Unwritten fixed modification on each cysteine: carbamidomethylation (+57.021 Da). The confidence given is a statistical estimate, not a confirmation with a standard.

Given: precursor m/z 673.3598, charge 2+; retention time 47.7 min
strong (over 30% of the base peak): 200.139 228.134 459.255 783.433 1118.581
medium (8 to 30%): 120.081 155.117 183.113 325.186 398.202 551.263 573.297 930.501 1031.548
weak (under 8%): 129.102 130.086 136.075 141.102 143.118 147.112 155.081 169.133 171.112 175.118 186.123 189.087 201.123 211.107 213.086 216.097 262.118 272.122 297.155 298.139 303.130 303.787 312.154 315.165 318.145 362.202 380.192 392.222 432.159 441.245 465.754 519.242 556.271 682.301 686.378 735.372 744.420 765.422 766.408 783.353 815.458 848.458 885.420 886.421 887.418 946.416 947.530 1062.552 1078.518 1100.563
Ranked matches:
  NISTFPLNPGGTK - very high, 99%
Formula: C60H96N16O19 | Mass error: +1.0 ppm | Explained intensity: 78% | Bond coverage: 9 of 12 | Protein: Arginine kinase-like (LOC116308988, A0A6P8J6I9) | Residues: 145-157 | Order not shown by the fragments: N1-I2, G10-T12
Fragment assignments: a2 = 200.139 | y8 = 783.433 | y5 = 459.255 | b2 = 228.134 | y11 = 1118.581 | y9 = 930.501 | immonium F = 120.081 | internal IS-H2O = 183.113 | y6 = 573.297 | y10 = 1031.548 | internal PLN = 325.186 | b4-H2O = 398.202 | b3-H2O = 297.155 | y8^2 = 392.222 | b3 = 315.165 | y1 = 147.112 | y1-H2O = 129.102 | y7 = 686.378 | y6-NH3 = 556.271 | y5-H2O = 441.245 | b2-NH3 = 211.107 | y1-NH3 = 130.086 | y11-H2O = 1100.563 | y8-NH3 = 766.408 | y8-H2O = 765.422 | internal PG = 155.081 | internal GGT = 216.097 | y9^2 = 465.754 | internal ST = 189.087 | internal IS = 201.123 | y4 = 362.202 | b3-NH3 = 298.139

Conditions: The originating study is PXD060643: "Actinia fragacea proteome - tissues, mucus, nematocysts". The specimen is from Actinia fragacea. Experimental condition: material: nematocysts; extract: SDT buffer protein extract, trypsin digest. Enzyme: trypsin. Mass spectrometer used: Q Exactive HF.